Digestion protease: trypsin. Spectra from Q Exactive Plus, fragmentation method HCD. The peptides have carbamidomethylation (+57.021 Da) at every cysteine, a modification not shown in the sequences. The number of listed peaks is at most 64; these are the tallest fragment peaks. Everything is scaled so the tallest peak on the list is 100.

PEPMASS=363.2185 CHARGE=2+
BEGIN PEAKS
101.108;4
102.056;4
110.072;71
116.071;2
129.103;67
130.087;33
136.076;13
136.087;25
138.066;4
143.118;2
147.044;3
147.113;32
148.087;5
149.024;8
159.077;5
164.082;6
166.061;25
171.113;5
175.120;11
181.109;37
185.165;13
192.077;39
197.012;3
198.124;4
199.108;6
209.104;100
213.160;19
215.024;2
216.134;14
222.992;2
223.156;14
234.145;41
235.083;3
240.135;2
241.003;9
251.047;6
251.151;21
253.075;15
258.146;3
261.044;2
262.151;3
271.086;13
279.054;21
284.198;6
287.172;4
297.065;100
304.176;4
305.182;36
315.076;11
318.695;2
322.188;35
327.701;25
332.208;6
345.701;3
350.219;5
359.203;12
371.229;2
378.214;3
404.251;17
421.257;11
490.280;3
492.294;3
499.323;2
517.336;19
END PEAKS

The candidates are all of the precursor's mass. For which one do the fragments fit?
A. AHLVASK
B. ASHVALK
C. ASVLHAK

AHLVASK, candidate A. Ion matches (b and y): 10 for A, 3 for B and 5 for C.

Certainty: high
Identified fragments:
ion	m/z
y1	147.11
y2	234.15
y3	305.18
y4	404.25
y5	517.34
y6++	327.70
b2	209.10
b3	322.19
b4	421.26
b5	492.29
y1-H2O	129.10
y1-NH3	130.09
y2-H2O	216.13
y3-H2O	287.17
y5-H2O	499.32
y6-H2O++	318.70
b3-H2O	304.18
a2	181.11
int VA-CO	143.12
int AS	159.08
int VA	171.11
int LV-CO	185.17
int LV	213.16
int HL-CO	223.16
int VAS-H2O	240.14
int HL	251.15
int VAS	258.15
int LVA	284.20
int HLV	350.22
int LVAS	371.23
immonium K	101.11
immonium H	110.07